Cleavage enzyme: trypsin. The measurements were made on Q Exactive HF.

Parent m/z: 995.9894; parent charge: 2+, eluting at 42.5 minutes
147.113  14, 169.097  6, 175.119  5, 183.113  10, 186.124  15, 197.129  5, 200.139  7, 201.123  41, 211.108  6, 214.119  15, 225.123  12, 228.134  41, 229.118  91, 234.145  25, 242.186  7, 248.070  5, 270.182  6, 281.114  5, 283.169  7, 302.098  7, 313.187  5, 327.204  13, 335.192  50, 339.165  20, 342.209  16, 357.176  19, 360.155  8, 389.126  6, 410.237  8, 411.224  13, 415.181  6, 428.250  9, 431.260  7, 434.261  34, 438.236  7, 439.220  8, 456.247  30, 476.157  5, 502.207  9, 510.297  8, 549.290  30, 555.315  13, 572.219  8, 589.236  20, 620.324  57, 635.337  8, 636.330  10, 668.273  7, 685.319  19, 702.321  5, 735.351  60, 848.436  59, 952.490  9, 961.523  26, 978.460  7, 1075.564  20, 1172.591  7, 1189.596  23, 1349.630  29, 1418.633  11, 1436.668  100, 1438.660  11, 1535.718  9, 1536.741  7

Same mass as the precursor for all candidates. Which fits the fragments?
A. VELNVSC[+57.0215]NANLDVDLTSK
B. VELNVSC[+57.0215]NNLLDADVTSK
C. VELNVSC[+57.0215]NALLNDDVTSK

Candidate B.

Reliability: confident
Fragment matches:
147.11	y1
186.12	NV-CO internal
200.14	LN-CO internal
201.12	a2
211.11	b2-H2O
214.12	NV internal
228.13	LN internal
229.12	b2
234.15	y2
248.07	SC[+57.0215] internal
302.10	DAD internal
327.20	LNV internal
335.19	y3
339.17	ELN-H2O internal
357.18	ELN internal
389.13	C[+57.0215]NN internal
415.18	LDAD internal
428.25	a4
434.26	y4
438.24	b4-H2O
439.22	b4-NH3
456.25	b4
476.16	SC[+57.0215]NN internal
502.21	C[+57.0215]NNL internal
549.29	y5
555.32	b5
620.32	y6
735.35	y7
848.44	y8
961.52	y9
1075.56	y10
1172.59	y11-NH3
1189.60	y11
1349.63	y12
1436.67	y13